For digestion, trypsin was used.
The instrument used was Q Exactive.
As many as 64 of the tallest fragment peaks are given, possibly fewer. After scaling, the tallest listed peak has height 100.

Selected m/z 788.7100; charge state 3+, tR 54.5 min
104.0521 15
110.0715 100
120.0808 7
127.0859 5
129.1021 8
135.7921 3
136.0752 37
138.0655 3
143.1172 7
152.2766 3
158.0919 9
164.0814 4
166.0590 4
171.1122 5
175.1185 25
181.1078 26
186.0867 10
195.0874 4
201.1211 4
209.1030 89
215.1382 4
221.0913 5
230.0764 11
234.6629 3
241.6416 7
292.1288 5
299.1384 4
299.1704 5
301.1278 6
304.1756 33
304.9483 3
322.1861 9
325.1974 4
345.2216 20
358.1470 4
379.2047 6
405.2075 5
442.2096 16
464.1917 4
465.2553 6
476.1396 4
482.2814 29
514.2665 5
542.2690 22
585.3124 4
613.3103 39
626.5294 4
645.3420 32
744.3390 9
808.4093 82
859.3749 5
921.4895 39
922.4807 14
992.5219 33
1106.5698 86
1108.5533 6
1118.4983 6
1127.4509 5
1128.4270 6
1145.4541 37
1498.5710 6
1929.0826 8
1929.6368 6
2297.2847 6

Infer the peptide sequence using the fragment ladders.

The precursor ion at m/z 788.7100 carries charge 3+, so its neutral mass is 2363.108 Da.

Here is the y series, read from the C-terminus and starting from water plus a proton (19.018):
y1 175.1185: +156.1007 = R
y3 345.2216: +170.1031 = a gap that fits A + V, or G + L/I (order open)
y4 482.2814: +137.0598 = H
y5 645.3420: +163.0606 = Y
y6 808.4093: +163.0673 = Y
y7 921.4895: +113.0802 = L/I
y8 992.5219: +71.0324 = A
y9 1106.5698: +114.0479 = N
Last y ion to whole peptide (MH+): 1257.55 = a gap of unknown composition

Here is the b series, read from the N-terminus and starting from a proton (1.007):
b2 209.1030: +208.0957 = a gap that fits A + H (order open)
b3 322.1861: +113.0831 = L/I
b4 379.2047: +57.0186 = G
b5 542.2690: +163.0643 = Y
b6 613.3103: +71.0413 = A
b7 744.3390: +131.0287 = M
b8 859.3749: +115.0359 = D
b ion 1145.4541: +286.0792 = a gap of unknown composition

The complement of y 1106.5698 lies 113.10 from b 1145.4541: L/I

Putting the steps together: {208.0957}LGYAMD{286.0792}LNALYYH{170.1031}R. This is not a full sequence. L stands for leucine or isoleucine, which have the same mass.

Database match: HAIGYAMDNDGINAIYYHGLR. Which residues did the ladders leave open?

HA weighs 208.096, for the gap of 208.0957.
NDG weighs 286.091, for the gap of 286.0792.
GL weighs 170.106, for the gap of 170.1031.
The whole peptide comes to 2363.112 Da, against 2363.108 measured.

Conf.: 0.99
Assigned peaks: imm. M = 104.05, imm. H = 110.07, imm. Y = 136.08, internal-IG-CO = 143.12, y1-NH3+ = 158.09, internal-IG = 171.11, y1+ = 175.12, a2+ = 181.11, internal-NA = 186.09, internal-HG = 195.09, b2+ = 209.10, internal-GY = 221.09, internal-DN = 230.08, y4++ = 241.64, internal-GYA = 292.13, internal-INA = 299.17, internal-YH = 301.13, b3-H2O+ = 304.18, b3+ = 322.19, y3+ = 345.22, internal-YHG = 358.15, b4+ = 379.20, internal-YYH = 464.19, y4-NH3+ = 465.26, internal-MDND = 476.14, y4+ = 482.28, b5+ = 542.27, a6+ = 585.31, b6+ = 613.31, y5+ = 645.34, b7+ = 744.34, y6+ = 808.41, b8+ = 859.37, y7+ = 921.49, y8+ = 992.52, y9+ = 1106.57, b11-H2O+ = 1127.45, b11-NH3+ = 1128.43, b11+ = 1145.45